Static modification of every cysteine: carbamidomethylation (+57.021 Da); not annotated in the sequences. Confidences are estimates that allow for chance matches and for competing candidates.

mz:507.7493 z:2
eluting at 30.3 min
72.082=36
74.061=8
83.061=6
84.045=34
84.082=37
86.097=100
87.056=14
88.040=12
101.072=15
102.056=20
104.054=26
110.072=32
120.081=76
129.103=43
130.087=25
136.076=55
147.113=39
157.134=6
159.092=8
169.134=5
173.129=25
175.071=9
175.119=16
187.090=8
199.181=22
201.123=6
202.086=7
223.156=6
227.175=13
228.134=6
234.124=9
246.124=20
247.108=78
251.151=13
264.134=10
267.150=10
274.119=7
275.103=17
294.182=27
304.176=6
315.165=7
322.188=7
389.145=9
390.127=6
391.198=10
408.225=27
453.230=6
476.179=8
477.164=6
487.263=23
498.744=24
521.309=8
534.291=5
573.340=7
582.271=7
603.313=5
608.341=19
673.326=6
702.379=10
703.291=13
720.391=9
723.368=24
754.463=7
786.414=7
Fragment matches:
147.113 → y1 +K
294.182 → y2 +F
408.225 → y3 +N
521.309 → y4 +I
608.341 → y5 +S
723.368 → y6 +D
129.103 → y1-H2O
130.087 → y1-NH3
391.198 → y3-NH3
274.119 → b2-H2O
275.103 → b2-NH3
389.145 → b3-H2O
390.127 → b3-NH3
476.179 → b4-H2O
477.164 → b4-NH3
101.072 → a1
264.134 → a2
498.744 → parent-H2O++
173.129 → internal-SI-CO
201.123 → internal-SI
228.134 → internal-IN
315.165 → internal-SIN
84.045 → Imm-Q-NH3
84.082 → Imm-K-NH3
86.097 → Imm-L/I
87.056 → Imm-N
88.040 → Imm-D
120.081 → Imm-F
136.076 → Imm-Y
Putative peptide: QYDSINFK
Posterior probability: 0.99
Modified residues: none | Molecular formula: C46H67N11O15 | Bond coverage: 6 of 7 | Observed mass: 1013.484 Da | Order not fixed by the main ion series: Q1-Y2

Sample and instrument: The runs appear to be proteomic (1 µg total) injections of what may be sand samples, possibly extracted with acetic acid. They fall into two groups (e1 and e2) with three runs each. Cleaved with trypsin. Dissociation method: HCD.